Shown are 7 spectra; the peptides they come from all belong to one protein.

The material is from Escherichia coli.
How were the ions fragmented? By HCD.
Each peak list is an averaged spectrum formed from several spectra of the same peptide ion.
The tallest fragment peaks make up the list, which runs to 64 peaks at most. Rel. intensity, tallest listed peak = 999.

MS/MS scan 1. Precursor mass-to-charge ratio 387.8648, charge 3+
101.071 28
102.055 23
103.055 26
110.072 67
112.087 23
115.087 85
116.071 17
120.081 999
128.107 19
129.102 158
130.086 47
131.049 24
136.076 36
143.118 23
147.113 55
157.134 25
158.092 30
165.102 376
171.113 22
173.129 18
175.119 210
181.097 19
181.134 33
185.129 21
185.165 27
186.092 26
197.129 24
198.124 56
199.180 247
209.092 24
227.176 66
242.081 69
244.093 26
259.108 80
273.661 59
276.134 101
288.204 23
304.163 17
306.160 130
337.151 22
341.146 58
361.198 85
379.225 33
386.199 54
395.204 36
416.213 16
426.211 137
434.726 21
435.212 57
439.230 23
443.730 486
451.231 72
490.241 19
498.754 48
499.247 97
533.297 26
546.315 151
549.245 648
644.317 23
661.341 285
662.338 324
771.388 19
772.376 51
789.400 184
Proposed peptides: {"FQPQDGKWR": 0.99}
Assignments:
101.071  imm. Q
112.087  imm. R-NH3
120.081  imm. F
158.092  y1-NH3
175.119  y1
244.093  internal QD
259.108  b2-NH3
273.661  y4^2
276.134  b2
341.146  internal PQD
361.198  y2
386.199  y6-H2O^2
395.204  y6^2
434.726  y7-H2O^2
443.730  y7^2
498.754  y8-H2O^2
499.247  y8-NH3^2
546.315  y4
644.317  y5-NH3
661.341  y5
771.388  y6-H2O
772.376  y6-NH3
789.400  y6

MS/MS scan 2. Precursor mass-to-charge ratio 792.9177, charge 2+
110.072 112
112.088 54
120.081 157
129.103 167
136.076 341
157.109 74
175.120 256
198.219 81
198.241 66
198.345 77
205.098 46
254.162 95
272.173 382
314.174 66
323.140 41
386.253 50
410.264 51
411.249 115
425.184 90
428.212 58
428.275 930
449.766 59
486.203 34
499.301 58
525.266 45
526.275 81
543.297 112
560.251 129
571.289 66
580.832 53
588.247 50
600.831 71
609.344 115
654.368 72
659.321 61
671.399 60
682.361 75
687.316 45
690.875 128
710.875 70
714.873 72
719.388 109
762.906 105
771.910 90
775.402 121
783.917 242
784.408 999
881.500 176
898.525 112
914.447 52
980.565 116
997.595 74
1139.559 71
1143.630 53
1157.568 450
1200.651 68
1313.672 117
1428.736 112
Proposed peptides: {"FGYGYVNLKDRPR": 0.99}
Assignments:
112.088  imm. R-NH3
120.081  imm. F
136.076  imm. Y
157.109  y1-H2O
175.120  y1
205.098  b2
254.162  y2-H2O
272.173  y2
410.264  y3-H2O
411.249  y3-NH3
425.184  b4
428.275  y3
449.766  y7^2
499.301  y8^2
526.275  y4-NH3
543.297  y4
560.251  a5
580.832  y9^2
588.247  b5
600.831  y10-NH3^2
609.344  y10^2
654.368  y5-NH3
659.321  a6
671.399  y5
682.361  y11-NH3^2
687.316  b6
690.875  y11^2
710.875  y12-NH3^2
719.388  y12^2
783.917  parent-H2O^2
784.408  parent-NH3^2
881.500  y7-NH3
898.525  y7
914.447  b8
980.565  y8-NH3
997.595  y8
1139.559  b10-H2O
1143.630  y9-NH3
1157.568  b10
1200.651  y10-NH3
1313.672  b11

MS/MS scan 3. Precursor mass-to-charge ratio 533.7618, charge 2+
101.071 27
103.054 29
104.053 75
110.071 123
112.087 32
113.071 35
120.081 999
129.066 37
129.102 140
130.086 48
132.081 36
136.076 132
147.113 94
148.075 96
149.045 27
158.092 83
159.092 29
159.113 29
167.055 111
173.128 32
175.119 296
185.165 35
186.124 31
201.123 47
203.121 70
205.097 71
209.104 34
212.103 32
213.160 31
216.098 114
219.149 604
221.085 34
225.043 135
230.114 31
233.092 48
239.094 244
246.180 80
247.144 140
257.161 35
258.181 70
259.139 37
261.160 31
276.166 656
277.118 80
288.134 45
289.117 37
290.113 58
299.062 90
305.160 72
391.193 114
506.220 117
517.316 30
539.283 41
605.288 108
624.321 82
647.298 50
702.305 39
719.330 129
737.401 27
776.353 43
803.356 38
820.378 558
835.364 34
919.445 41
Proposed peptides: {"FVTNVDDTR": 0.99}
Assignments:
112.087  imm. R-NH3
120.081  imm. F
158.092  y1-NH3
173.128  internal VT-CO
175.119  y1
201.123  internal VT
216.098  internal TN
219.149  a2
247.144  b2
259.139  y2-NH3
276.166  y2
391.193  y3
506.220  y4
605.288  y5
702.305  y6-NH3
719.330  y6
803.356  y7-NH3
820.378  y7
919.445  y8

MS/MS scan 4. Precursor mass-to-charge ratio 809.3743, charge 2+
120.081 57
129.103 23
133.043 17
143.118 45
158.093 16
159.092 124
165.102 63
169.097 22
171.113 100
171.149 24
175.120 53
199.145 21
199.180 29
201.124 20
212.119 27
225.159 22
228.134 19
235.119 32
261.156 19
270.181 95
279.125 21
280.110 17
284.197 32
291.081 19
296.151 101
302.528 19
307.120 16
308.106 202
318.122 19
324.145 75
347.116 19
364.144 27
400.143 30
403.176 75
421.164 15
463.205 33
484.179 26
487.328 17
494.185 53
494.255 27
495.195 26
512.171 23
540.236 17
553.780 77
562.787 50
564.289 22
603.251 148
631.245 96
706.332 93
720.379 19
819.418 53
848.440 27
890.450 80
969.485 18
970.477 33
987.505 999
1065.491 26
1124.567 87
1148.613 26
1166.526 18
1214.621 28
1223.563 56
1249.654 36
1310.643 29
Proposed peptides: {"FC(+57.02)WHPALGSVGAC(+57.02)R": 0.99}
Assignments:
120.081  imm. F
133.043  imm. C(cam)
143.118  internal LG-CO
158.093  y1-NH3
159.092  imm. W
169.097  internal PA
171.113  internal LG
175.120  y1
228.134  internal VGA
235.119  internal HP
280.110  a2
296.151  internal WH-CO
308.106  b2
318.122  y2-NH3
324.145  internal WH
347.116  internal C(+57.02)W
463.205  y4
484.179  internal C(+57.02)WH
494.185  b3
494.255  y10^2
495.195  b3 iso1
553.780  y11-H2O^2
562.787  y11^2
603.251  a4
631.245  b4
706.332  y7
819.418  y8
890.450  y9
969.485  y10-H2O
970.477  y10-NH3
987.505  y10
1124.567  y11
1310.643  y12

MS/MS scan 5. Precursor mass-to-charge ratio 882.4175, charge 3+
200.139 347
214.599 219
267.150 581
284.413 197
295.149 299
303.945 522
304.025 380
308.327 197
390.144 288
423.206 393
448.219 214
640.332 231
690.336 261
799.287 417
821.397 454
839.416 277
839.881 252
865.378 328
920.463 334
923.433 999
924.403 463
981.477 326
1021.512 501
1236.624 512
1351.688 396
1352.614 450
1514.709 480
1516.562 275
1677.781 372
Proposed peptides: {"FFQVYDPAYYDSKTVMLESWR": 0.99}
Assignments:
267.150  a2
295.149  b2
423.206  b3
448.219  y3
690.336  y5
821.397  y6
839.416  y13^2
920.463  y7
923.433  y15^2
1021.512  y8
1236.624  y10
1351.688  y11
1514.709  y12
1677.781  y13

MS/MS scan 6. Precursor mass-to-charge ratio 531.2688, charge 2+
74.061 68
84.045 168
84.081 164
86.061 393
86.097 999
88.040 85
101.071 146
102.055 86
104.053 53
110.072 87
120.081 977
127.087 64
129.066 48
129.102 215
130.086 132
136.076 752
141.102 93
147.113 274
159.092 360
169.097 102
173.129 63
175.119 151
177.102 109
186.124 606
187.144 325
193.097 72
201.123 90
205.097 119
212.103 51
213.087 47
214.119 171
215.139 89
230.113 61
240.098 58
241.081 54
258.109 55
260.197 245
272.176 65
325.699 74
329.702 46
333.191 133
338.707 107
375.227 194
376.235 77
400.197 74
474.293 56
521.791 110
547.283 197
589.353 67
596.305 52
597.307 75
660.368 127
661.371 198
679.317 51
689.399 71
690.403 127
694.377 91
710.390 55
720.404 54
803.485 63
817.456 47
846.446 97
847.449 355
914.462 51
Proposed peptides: {"FGYGYVN(+0.98)LK": 0.99}
Assignments:
84.081  imm. K-NH3
86.097  imm. L/I
120.081  imm. F
129.102  y1-H2O
130.086  y1-NH3
136.076  imm. Y
147.113  y1
177.102  a2
205.097  b2
260.197  y2
375.227  y3
376.235  y3 iso1
474.293  y4
694.377  y6
914.462  y8

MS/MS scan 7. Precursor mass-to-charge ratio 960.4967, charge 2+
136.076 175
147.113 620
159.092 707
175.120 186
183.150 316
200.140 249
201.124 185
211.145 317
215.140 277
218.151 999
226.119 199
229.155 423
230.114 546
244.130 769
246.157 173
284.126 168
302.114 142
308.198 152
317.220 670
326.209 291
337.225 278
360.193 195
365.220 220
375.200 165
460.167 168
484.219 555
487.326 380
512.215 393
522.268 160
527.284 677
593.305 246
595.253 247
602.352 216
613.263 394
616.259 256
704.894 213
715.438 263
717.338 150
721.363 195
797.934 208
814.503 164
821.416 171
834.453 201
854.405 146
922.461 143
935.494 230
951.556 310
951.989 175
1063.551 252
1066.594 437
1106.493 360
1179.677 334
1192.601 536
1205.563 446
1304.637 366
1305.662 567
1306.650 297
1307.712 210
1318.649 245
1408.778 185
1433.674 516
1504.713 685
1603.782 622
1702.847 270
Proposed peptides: {"E(-18.01)VDWTQLDHVIDAVVAK": 0.99}
Assignments:
147.113  y1
159.092  imm. W
200.140  y2-H2O
201.124  y2-NH3
218.151  y2
230.114  internal TQ
302.114  internal DW
317.220  y3
484.219  a4
487.326  y5
512.215  b4
595.253  b5-H2O
602.352  y6
613.263  b5
704.894  y13^2
715.438  y7
717.338  b12^2
797.934  y14^2
814.503  y8
854.405  b7
951.556  y9
951.989  parent-NH3^2
1066.594  y10
1106.493  b9
1179.677  y11
1205.563  b10
1318.649  b11
1408.778  y13
1433.674  b12
1504.713  b13
1603.782  b14
1702.847  b15

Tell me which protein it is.
NADH-quinone oxidoreductase subunit G (nuoG, P33602).

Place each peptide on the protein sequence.
FCWHPALGSVGACR (33-46), FGYGYVNLK (268-276), FGYGYVNLKDRPR (268-280), FVTNVDDTR (430-438), FFQVYDPAYYDSKTVMLESWR (630-650), EVDWTQLDHVIDAVVAK (663-679), FQPQDGKWR (803-811).

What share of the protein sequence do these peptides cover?
83 out of 908 residues (9%).